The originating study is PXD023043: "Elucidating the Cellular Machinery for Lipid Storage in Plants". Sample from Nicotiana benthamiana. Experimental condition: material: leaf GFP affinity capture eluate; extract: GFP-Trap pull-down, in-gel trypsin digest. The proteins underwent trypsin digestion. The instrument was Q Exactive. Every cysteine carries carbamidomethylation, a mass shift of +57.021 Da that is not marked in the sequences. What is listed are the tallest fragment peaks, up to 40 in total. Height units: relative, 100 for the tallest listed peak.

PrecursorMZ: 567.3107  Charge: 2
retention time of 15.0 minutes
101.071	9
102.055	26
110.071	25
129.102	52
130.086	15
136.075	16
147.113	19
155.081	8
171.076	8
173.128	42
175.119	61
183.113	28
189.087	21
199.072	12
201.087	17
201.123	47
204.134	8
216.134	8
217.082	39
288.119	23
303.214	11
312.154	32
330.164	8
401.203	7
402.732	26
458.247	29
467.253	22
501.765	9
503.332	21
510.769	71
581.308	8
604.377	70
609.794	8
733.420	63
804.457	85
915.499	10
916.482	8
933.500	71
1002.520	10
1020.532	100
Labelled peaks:
102.055,E immonium
171.076,internal-TS-H2O
173.128,a2
175.119,y1
183.113,b2-H2O
189.087,internal-TS
199.072,internal-SE-H2O
201.087,internal-EA
201.123,b2
217.082,internal-SE
288.119,internal-SEA
303.214,y2
312.154,b3-H2O
330.164,b3
401.203,b4
402.732,y7++
458.247,y8-H2O++
467.253,y8++
501.765,y9-H2O++
503.332,y4
510.769,y9++
604.377,y5
733.420,y6
804.457,y7
933.500,y8
1002.520,y9-H2O
1020.532,y9
Best match: ISEAETSIKR
Assignment confidence: 99%
Not ruled out: none
Mods: none
Chemical formula: C47H84N14O18
Error: -1.7 ppm
Intensity explained: 83%
Observed mass: 1132.607 Da
Residues the ladder does not order: S7-I8